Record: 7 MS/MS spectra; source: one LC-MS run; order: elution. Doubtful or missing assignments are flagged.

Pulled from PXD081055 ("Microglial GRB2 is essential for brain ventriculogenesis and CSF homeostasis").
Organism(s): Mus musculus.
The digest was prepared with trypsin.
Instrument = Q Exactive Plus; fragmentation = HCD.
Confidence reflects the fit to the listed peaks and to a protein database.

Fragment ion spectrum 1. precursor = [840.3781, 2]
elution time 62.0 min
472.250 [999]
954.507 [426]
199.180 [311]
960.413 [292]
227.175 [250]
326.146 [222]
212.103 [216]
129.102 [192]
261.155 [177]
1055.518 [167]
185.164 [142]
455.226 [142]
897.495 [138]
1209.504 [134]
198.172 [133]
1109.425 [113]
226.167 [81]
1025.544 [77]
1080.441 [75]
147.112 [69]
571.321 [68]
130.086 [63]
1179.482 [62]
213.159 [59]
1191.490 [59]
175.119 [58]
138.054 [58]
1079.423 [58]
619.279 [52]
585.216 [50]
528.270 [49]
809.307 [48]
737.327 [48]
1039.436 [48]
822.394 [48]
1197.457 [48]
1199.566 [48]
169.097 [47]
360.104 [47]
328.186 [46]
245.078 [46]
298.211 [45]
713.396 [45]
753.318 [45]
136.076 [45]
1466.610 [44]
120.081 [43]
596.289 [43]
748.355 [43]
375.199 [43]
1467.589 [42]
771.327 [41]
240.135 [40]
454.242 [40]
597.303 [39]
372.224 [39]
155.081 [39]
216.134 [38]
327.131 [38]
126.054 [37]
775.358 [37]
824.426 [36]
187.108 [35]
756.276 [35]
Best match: LVDEDFPEDC[Carbamidomethyl]SPQK with an M+1 precursor
Chance of being right: 60%
Close rivals: something unlisted 40%
Fragment ions: {"960.413": "y8", "129.102": "y1-18", "185.164": "a2", "147.112": "y1", "130.086": "y1-17", "213.159": "b2", "619.279": "y5", "328.186": "b3", "120.081": "immonium F", "372.224": "y3"}

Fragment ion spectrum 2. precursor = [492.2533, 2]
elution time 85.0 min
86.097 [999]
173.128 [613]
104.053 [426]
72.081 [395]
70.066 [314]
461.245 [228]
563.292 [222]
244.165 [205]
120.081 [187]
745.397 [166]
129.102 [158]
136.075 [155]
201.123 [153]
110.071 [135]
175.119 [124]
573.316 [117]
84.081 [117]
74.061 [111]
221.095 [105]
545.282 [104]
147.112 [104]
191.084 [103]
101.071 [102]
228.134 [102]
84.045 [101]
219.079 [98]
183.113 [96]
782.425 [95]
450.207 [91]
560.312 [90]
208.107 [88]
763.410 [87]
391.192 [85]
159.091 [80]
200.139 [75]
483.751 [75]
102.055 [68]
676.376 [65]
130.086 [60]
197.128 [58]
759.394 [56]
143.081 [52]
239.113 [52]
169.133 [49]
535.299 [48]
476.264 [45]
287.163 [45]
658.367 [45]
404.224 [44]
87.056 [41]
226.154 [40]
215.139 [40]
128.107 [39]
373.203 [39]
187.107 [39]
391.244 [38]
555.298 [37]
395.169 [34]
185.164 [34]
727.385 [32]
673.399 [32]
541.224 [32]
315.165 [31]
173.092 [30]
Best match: HTGPGILSMA
Chance of being right: 55%
Close rivals: HTGPGLLSMA 10%; something unlisted 35%
I/L variants: identical fragment masses.
Fragment ions under the best match: {"86.097": "immonium L/I", "104.053": "immonium M", "70.066": "immonium P", "563.292": "b6", "110.071": "immonium H", "74.061": "immonium T", "221.095": "y2", "545.282": "b6-18", "450.207": "b5", "763.410": "b8", "676.376": "b7", "239.113": "b2", "535.299": "a6", "658.367": "b7-18", "373.203": "b8-18^2+", "727.385": "y8-18"}

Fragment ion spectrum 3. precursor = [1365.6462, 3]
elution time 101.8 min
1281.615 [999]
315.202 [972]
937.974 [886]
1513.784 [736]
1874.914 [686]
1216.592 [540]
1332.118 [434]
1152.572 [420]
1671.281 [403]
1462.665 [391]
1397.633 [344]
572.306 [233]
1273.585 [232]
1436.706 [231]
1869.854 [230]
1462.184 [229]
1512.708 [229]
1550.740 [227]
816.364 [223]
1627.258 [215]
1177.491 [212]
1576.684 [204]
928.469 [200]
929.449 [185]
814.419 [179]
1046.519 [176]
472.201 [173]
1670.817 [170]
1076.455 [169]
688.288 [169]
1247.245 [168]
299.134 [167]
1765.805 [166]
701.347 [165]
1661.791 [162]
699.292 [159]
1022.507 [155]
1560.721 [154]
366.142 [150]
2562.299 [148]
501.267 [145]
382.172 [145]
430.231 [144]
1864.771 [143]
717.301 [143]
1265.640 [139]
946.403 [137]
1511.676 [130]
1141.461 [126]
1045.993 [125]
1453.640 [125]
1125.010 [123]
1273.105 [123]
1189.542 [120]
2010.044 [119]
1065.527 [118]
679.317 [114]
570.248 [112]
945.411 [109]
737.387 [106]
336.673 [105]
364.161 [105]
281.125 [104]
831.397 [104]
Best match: IELPNSTSTEVEMTPSSEASEPVQNGNLSHNIEAADAPK with an M+1 precursor
Chance of being right: 98%
Fragment ions: {"1281.615": "y25^2+", "315.202": "y3", "937.974": "y18^2+", "1874.914": "y18", "1332.118": "y26^2+", "1152.572": "y11", "1397.633": "y27^2+", "572.306": "y6", "1436.706": "y14", "1869.854": "y36^2+", "1462.184": "y28^2+", "1550.740": "y15", "928.469": "y9", "929.449": "y18-17^2+", "814.419": "y8", "472.201": "PSSEA internal", "299.134": "PNS internal", "701.347": "y7", "1661.791": "y16-17", "501.267": "y5", "430.231": "y4", "1265.640": "y12", "1045.993": "y20^2+", "1453.640": "y28-17^2+", "1273.105": "y25-17^2+", "1189.542": "y23^2+", "1065.527": "y10", "737.387": "b7-18", "281.125": "PNS-18 internal", "831.397": "y16-17^2+"}

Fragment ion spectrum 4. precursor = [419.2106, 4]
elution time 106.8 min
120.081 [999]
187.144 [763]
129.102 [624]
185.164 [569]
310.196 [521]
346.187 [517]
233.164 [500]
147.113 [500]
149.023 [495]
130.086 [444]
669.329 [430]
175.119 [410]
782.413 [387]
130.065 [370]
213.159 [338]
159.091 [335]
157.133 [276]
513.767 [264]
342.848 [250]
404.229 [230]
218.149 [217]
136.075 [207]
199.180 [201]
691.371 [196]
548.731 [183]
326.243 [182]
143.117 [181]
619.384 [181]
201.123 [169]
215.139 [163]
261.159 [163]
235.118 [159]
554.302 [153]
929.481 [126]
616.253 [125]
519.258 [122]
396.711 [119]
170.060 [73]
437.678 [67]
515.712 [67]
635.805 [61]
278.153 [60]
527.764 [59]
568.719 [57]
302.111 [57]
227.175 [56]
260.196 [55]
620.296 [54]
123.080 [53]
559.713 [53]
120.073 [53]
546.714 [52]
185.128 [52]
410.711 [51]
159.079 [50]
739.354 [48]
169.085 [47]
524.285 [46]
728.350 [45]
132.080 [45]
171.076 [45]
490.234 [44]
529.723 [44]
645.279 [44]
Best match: VLLVIDEPHTDWAK, carrying a calcium ion in place of two protons (+37.947 Da) at an undetermined site
Chance of being right: 90%
Fragment ions: {"129.102": "y1-18", "185.164": "a2", "147.113": "y1", "130.086": "y1-17", "213.159": "b2", "159.091": "immonium W", "404.229": "y3", "218.149": "y2", "691.371": "b6", "326.243": "b3", "201.123": "y2-17", "616.253": "y10-18^2+", "519.258": "y4", "635.805": "b11^2+", "527.764": "b9^2+", "568.719": "y9^2+", "620.296": "y5", "559.713": "y9-18^2+", "739.354": "y6-18"}

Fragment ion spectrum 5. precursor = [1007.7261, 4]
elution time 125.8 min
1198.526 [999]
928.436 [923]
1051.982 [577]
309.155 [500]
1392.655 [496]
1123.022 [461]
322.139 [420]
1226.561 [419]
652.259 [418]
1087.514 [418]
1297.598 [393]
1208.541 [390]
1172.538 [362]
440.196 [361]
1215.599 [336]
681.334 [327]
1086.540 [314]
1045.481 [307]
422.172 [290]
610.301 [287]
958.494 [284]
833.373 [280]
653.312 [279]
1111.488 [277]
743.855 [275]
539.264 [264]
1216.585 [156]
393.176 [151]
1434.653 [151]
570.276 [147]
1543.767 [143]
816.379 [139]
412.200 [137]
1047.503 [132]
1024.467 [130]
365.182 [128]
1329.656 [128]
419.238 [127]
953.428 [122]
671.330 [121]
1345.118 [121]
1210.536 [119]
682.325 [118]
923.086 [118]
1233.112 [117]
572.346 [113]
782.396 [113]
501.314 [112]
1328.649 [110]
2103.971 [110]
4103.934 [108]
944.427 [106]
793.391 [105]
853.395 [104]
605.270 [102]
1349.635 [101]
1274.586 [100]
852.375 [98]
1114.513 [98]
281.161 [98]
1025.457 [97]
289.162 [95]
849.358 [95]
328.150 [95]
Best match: TYGAPETELTYPPNM[Oxidation]VAAPLAEEEHVSSATSITEC[Carbamidomethyl]DK with an M+3 precursor
Chance of being right: 80%
Close rivals: TYGAPETELTYPPN[Deamidated]M[Oxidation]VAAPLAEEEHVSSATSITEC[Carbamidomethyl]DK with an M+2 precursor 5%
Either deamidation, or the instrument picked a heavier isotope.
Fragment ions under the best match: {"1198.526": "y11", "1051.982": "y19^2+", "309.155": "PPN internal", "1123.022": "y21^2+", "322.139": "b3", "1226.561": "b11", "652.259": "y5", "1087.514": "y20^2+", "1297.598": "y12", "1208.541": "b11-18", "1172.538": "y22^2+", "1045.481": "b10-18", "422.172": "y3", "1111.488": "y10", "393.176": "b4", "1434.653": "y13", "570.276": "PETEL internal", "1024.467": "y9", "365.182": "a4", "953.428": "y8", "671.330": "PETELT internal", "944.427": "b9-18", "852.375": "y7", "1114.513": "y21-17^2+", "849.358": "b8", "328.150": "PET internal"}

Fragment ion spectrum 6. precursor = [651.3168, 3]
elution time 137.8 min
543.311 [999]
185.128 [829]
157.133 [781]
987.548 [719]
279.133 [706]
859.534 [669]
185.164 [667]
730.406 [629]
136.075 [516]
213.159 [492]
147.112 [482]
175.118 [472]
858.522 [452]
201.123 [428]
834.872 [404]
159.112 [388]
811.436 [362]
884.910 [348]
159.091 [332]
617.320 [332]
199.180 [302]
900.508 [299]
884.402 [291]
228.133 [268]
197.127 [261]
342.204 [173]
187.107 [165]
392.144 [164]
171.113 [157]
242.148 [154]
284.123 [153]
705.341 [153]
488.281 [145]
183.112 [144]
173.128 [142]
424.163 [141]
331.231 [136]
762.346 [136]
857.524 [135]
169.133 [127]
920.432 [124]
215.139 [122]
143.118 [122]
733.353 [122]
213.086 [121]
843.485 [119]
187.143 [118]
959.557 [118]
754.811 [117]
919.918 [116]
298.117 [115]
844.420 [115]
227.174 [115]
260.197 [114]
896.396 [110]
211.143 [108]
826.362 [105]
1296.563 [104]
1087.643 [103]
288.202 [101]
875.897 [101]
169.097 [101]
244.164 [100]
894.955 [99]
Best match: IAVGSDSDLVIWDPDALK + a calcium ion in place of two protons (+37.947 Da) (site open)
Chance of being right: 90%
Fragment ions: {"543.311": "y5", "185.128": "b2", "157.133": "a2", "147.112": "y1", "834.872": "y15^2+", "884.910": "y16^2+ isotope", "159.091": "immonium W", "884.402": "y16^2+", "228.133": "AVG internal", "284.123": "PDA internal", "705.341": "y12^2+", "331.231": "y3", "919.918": "y17^2+", "844.420": "y7", "260.197": "y2", "826.362": "y15-17^2+", "875.897": "y16-17^2+"}

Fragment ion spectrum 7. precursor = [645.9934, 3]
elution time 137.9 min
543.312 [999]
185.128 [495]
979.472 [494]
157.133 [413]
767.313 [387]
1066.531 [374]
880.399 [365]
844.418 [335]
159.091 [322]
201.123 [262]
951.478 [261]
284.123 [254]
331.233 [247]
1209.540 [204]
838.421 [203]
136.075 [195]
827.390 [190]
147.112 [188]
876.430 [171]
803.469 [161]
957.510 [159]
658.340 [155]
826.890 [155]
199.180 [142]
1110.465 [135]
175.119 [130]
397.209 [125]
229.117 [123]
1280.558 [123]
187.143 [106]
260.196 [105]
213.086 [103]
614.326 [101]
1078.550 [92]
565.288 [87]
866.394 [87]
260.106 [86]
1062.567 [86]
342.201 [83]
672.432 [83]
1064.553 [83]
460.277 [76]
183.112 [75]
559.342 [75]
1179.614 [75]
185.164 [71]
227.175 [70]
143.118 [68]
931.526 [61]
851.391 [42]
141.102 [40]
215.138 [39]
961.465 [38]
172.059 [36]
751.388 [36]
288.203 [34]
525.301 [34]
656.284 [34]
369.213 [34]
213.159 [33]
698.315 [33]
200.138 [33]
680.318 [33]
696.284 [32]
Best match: IAVGSDSDLVIWDPDALK and a sodium ion in place of a proton (+21.982 Da), position not fixed by the fragments
Chance of being right: 90%
Fragment ions: {"543.312": "y5", "185.128": "b2", "979.472": "b10", "157.133": "a2", "767.313": "b8", "880.399": "b9", "844.418": "y7", "159.091": "immonium W", "201.123": "DL-28 internal", "951.478": "a10", "284.123": "PDA internal", "331.233": "y3", "827.390": "y7-17", "147.112": "y1", "876.430": "y16^2+", "957.510": "y8", "658.340": "y6", "826.890": "y15^2+", "397.209": "PDAL internal", "229.117": "DL internal", "260.196": "y2", "213.086": "DP internal", "185.164": "LV-28 internal", "961.465": "b10-18", "525.301": "y5-18", "213.159": "LV internal"}